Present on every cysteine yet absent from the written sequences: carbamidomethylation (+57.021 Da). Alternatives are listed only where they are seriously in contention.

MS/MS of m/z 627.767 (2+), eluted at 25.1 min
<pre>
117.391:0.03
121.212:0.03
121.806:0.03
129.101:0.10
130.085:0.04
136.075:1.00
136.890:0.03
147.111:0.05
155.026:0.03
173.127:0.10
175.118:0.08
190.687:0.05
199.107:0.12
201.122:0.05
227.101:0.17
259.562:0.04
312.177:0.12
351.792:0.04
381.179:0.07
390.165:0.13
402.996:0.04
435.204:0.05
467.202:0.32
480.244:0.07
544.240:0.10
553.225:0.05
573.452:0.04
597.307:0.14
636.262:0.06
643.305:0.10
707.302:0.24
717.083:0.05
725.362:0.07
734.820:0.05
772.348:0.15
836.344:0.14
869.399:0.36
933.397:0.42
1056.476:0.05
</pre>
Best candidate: ASYPEYYM[+15.9949]SK (high)
PTMs: oxidation on M8 | Elemental formula: C57H79N11O19S | Theoretical neutral mass: 1253.5274 Da | Backbone bonds with an ion: 6 of 9 | Neutral mass: 1253.519 Da | Stretches of unproven order: A1-Y3, M8-S9
Explained peaks: 129.101 y1-H2O, 130.085 y1-NH3, 136.075 imm(Y), 147.111 y1, 199.107 PE-CO internal, 227.101 PE internal, 381.179 y3, 390.165 YPE internal, 435.204 y7-CH4SO^2, 467.202 y7^2, 480.244 y4-CH4SO, 544.240 y4, 553.225 YPEY internal, 643.305 y5-CH4SO, 707.302 y5, 772.348 y6-CH4SO, 836.344 y6, 869.399 y7-CH4SO, 933.397 y7

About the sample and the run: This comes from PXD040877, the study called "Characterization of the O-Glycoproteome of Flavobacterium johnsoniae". Source species: Flavobacterium johnsoniae UW101. Sample details: strain: UW101; material: soluble fraction; extract: SDS-PAGE gel bands, trypsin digest. The digesting enzyme was trypsin. The mass spectrometer used for acquisition was Orbitrap Fusion Lumos.